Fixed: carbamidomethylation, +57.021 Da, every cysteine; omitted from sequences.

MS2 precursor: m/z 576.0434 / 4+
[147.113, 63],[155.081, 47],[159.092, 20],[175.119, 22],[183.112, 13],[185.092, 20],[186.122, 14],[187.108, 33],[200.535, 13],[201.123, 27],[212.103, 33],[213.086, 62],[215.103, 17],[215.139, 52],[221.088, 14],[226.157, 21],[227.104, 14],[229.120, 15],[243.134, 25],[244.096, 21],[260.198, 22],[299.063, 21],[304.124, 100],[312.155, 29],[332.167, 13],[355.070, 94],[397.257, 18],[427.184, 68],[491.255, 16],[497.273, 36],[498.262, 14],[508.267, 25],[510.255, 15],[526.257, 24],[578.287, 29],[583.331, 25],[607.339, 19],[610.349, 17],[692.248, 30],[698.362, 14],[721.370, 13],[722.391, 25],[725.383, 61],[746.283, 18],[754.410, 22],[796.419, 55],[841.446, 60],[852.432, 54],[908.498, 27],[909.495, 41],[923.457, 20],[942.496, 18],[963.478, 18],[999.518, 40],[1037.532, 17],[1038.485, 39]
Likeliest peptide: GPKVDIDAPDVDVQGPDWHLK
Assignment confidence: 99%
PTMs: none; Intensity explained: 34%; Taxon: Bos taurus; Observed mass: 2300.144 Da; Stretches of unproven order: G1-P2, K3-D5, P9-Q14, G15-P16
Peak identities:
427.184: PDVD internal
147.113: y1
725.383: b7
796.419: b8
852.432: y7
155.081: b2
497.273: b5
312.155: PDV internal
583.331: y4
526.257: y14 3+
260.198: y2
159.092: immonium W
397.257: y3
963.478: y8-NH3
610.349: b6
698.362: y5
183.112: b4-NH3 2+

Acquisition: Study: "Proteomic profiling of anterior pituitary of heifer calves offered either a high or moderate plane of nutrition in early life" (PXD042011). The biological material was derived from Bos taurus. Experimental condition: material: anterior pituitary; time: 21 weeks of age. The digesting enzyme was trypsin. The mass spectrometer used was Q Exactive HF, with HCD as the fragmentation method.